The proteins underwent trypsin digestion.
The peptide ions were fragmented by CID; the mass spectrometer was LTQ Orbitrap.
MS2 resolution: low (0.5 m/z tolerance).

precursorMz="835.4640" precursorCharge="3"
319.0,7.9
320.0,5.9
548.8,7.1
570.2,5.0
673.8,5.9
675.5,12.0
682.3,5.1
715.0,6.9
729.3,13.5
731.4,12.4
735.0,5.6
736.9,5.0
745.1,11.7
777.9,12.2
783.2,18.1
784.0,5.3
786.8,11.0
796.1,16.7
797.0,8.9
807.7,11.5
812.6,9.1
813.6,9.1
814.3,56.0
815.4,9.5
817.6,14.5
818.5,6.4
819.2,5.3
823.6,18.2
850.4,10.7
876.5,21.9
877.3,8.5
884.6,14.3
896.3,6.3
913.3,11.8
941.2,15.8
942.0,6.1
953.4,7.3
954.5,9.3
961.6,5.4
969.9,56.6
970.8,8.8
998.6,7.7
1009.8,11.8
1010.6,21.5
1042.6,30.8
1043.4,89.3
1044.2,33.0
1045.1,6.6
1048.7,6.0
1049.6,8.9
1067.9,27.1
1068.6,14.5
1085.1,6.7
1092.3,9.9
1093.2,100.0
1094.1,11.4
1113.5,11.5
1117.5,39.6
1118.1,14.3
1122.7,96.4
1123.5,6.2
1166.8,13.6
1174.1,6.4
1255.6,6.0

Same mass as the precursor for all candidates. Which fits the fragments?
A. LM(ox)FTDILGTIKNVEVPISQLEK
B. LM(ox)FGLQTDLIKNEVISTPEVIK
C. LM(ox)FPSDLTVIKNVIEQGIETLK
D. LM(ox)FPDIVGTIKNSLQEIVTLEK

Option: A; peptide: LM(ox)FTDILGTIKNVEVPISQLEK.

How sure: very strong, 99%
Annotation:
682.3  b12++
814.3  y7+
815.4  y7+ 13C
819.2  y15-H2O++
850.4  b7+
884.6  y16++
913.3  y8+
941.2  y17++
998.6  y18++
1042.6  y9+
1049.6  y19++ or b19-H2O++
1122.7  y20++
1255.6  y11+